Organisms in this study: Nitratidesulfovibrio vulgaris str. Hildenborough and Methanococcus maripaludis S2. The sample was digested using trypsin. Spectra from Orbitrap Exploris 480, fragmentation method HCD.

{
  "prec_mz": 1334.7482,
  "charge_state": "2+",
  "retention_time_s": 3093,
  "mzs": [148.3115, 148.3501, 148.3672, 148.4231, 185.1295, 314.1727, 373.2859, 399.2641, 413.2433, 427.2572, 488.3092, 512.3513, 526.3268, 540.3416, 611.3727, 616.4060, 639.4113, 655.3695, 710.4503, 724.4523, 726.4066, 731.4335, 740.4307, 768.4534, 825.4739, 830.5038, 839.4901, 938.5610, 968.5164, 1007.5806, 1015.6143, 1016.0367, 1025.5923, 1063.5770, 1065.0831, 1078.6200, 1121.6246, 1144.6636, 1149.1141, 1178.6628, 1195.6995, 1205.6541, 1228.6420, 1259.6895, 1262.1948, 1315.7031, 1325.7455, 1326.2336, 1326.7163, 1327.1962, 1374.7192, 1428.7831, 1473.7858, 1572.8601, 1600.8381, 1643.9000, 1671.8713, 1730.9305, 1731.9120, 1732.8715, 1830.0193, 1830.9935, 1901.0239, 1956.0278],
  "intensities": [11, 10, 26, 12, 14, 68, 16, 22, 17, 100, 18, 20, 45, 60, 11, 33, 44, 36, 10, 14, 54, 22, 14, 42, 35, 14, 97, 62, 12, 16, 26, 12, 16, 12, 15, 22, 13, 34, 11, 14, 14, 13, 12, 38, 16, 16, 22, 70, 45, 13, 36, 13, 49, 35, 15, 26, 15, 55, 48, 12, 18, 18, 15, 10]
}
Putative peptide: LAEIIVEAVSAVVDDEGKVDKDLIK
Estimated confidence: high
Modifications: none; Formula: C118H202N28O41; Calculated mass: 2667.4582 Da; Explained intensity: 65%; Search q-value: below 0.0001; Order taken from the database: L1-A2, G17-K18, L23-K25
Peak annotations: 185.1295 is b2; 314.1727 is b3; 373.2859 is y3; 399.2641 is a4; 413.2433 is int. IVEA; 427.2572 is b4; 488.3092 is y4; 540.3416 is b5; 616.4060 is y5; 639.4113 is b6; 731.4335 is y6; 768.4534 is b7; 830.5038 is y7; 839.4901 is b8; 938.5610 is b9; 1007.5806 is b10-H2O; 1015.6143 is y9; 1025.5923 is b10; 1065.0831 is y20++; 1078.6200 is b11-H2O; 1121.6246 is y21++; 1144.6636 is y10; 1195.6995 is b12; 1259.6895 is y11; 1325.7455 is p-H2O++; 1326.2336 is p-NH3++; 1374.7192 is y12; 1473.7858 is y13; 1572.8601 is y14; 1643.9000 is y15; 1730.9305 is y16; 1901.0239 is y18
Further peaks fit a co-eluting peptide: NGAGLMGLGVQAGDISFIEDLTHVVR (2+), giving 724.4523 is y6; 968.5164 is y8; 1315.7031 is y11; 1428.7831 is y12; 1600.8381 is y14; 1671.8713 is y15; 1956.0278 is y18